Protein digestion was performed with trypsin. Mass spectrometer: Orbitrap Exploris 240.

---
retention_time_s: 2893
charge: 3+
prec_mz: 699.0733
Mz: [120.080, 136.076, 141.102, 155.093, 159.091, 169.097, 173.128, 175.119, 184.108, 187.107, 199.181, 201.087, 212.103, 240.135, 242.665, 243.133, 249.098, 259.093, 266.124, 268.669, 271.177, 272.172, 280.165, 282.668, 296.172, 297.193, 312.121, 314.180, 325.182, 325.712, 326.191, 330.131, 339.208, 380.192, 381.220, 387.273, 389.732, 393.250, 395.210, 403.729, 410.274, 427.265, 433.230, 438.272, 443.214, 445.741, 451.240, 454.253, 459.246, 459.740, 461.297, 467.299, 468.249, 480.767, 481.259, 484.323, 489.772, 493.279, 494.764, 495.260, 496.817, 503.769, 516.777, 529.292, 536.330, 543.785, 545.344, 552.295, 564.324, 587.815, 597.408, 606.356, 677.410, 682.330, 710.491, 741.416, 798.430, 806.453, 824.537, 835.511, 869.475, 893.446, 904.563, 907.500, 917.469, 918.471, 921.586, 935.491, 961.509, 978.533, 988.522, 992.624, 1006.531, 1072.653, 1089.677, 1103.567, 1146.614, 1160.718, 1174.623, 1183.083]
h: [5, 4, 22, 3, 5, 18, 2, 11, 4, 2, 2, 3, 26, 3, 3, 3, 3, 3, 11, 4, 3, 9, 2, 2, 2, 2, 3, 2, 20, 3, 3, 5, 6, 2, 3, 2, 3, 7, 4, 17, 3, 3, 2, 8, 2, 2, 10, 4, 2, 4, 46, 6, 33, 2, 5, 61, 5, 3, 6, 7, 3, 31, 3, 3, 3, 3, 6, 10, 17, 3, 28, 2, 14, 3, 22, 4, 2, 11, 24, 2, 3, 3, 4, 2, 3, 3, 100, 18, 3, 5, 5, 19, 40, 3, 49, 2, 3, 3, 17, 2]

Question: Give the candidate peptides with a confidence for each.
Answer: HQK[Carbamidomethyl]IIEEAPAPNLLPVLR
Estimated confidence: strong

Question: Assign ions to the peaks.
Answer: 175.119 is y1, 387.273 is y3, 484.323 is y4, 242.665 is y4(2+), 597.408 is y5, 710.491 is y6, 824.537 is y7, 921.586 is y8, 461.297 is y8(2+), 992.624 is y9, 496.817 is y9(2+), 1089.677 is y10, 545.344 is y10(2+), 1160.718 is y11, 266.124 is b2, 451.240 is b3, 564.324 is b4, 282.668 is b4(2+), 677.410 is b5, 339.208 is b5(2+), 806.453 is b6, 403.729 is b6(2+), 935.491 is b7, 468.249 is b7(2+), 1006.531 is b8, 503.769 is b8(2+), 552.295 is b9(2+), 1174.623 is b10, 587.815 is b10(2+), 271.177 is y2-NH3, 467.299 is y4-NH3, 904.563 is y8-NH3, 1072.653 is y10-NH3, 249.098 is b2-NH3, 433.230 is b3-H2O, 918.471 is b7-NH3, 459.246 is b7-H2O(2+), 459.740 is b7-NH3(2+), 988.522 is b8-H2O, 494.764 is b8-H2O(2+), 495.260 is b8-NH3(2+), 543.785 is b9-NH3(2+), 536.330 is a4, 907.500 is a7, 978.533 is a8, 141.102 is internal-AP-CO, 169.097 is internal-AP, 184.108 is internal-PN-CO, 201.087 is internal-EA, 212.103 is internal-PN, 240.135 is internal-APA, 243.133 is internal-IE, 259.093 is internal-EE, 312.121 is internal-EEA-H2O, 314.180 is internal-QK[Carbamidomethyl], 330.131 is internal-EEA, 380.192 is internal-PAPN, 427.265 is internal-QK[Carbamidomethyl]I, 438.272 is internal-PNLL, 443.214 is internal-IEEA, 493.279 is internal-PAPNL, 606.356 is internal-PAPNLL

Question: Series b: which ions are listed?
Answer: b2, b3, b4, b5, b6, b7, b8, b9 and b10.

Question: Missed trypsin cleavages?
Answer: Missed cleavages: none.

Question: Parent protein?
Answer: Biotin carboxylase (lpg1829, Q5ZUG9, Legionella pneumophila), residues 258 to 275.

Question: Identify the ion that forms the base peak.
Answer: It is y8 at m/z 921.586: the last 8 residues (PNLLPVLR), charge 1+.